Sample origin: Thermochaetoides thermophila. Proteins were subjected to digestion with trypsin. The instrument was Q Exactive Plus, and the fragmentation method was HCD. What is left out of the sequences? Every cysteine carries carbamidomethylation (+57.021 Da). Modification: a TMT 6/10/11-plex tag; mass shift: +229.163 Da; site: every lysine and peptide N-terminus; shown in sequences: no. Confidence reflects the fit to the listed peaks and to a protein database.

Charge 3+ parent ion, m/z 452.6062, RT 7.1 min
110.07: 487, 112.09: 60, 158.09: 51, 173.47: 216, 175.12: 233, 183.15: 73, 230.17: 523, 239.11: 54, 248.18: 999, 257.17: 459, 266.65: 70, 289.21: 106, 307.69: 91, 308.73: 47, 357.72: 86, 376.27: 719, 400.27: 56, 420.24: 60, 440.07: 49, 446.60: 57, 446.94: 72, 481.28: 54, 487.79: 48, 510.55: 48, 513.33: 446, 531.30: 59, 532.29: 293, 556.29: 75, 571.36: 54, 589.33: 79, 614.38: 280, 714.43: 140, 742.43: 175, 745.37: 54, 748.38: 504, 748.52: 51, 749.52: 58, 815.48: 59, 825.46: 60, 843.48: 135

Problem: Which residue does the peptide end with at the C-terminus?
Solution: Lysine, symbol K.

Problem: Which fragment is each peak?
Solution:
376.27 → y1
513.33 → y2
257.17 → y2++
614.38 → y3
307.69 → y3++
532.29 → b3
742.43 → b5
843.48 → b6
825.46 → b6-H2O
714.43 → a5
815.48 → a6
446.60 → precursor-H2O+++
239.11 → int. TH
110.07 → H immonium
230.17 → intact tag
446.94 → precursor-H2O+++ M+1

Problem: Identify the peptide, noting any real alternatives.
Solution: TNSPLTHK
ID confidence: strong, 95%